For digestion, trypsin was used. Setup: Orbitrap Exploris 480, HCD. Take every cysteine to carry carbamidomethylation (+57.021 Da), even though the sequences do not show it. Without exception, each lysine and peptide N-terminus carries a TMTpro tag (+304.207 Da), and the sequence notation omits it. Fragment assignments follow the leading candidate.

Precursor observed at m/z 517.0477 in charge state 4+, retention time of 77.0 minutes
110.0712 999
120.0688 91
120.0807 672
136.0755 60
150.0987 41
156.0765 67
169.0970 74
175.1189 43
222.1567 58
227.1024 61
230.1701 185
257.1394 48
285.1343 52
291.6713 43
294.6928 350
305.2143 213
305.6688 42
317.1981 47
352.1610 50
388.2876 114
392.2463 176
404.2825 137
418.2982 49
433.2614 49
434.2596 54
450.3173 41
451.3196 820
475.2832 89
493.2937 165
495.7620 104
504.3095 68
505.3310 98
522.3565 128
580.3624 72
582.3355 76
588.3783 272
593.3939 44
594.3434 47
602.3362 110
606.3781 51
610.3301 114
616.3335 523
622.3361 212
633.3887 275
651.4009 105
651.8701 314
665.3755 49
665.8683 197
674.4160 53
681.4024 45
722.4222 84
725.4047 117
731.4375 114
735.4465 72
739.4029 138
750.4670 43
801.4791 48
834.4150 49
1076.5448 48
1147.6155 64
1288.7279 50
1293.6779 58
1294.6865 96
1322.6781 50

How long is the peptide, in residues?
It has 12 residues.

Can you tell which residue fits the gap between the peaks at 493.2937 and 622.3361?
Observed 129.0424, residue mass 129.0426, matched to glutamate (E).

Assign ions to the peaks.
m/z 451.3196: y1 +K
m/z 588.3783: y2 +H
m/z 294.6928: y2 2+
m/z 735.4465: y3 +F
m/z 722.4222: y9 2+
m/z 392.2463: b1 +S
m/z 493.2937: b2 +T
m/z 622.3361: b3 +E
m/z 834.4150: b5 +PD
m/z 495.7620: b6 2+ +R
m/z 616.3335: b8 2+ +LQ
m/z 665.8683: b9 2+ +V
m/z 739.4029: b10 2+ +F
m/z 475.2832: b2-H2O
m/z 594.3434: a3
m/z 227.1024: int(EP)
m/z 257.1394: int(FH-CO)
m/z 285.1343: int(FH)
m/z 610.3301: int(PDRLQ)
m/z 110.0712: imm(H)
m/z 120.0807: imm(F)
m/z 305.2143: intact tag

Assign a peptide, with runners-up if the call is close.
STEPDRLQVFHK
Estimated confidence: almost certain, 99%

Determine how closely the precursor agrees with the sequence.
From the calculated m/z, 517.0476, an error of +0.2 ppm follows.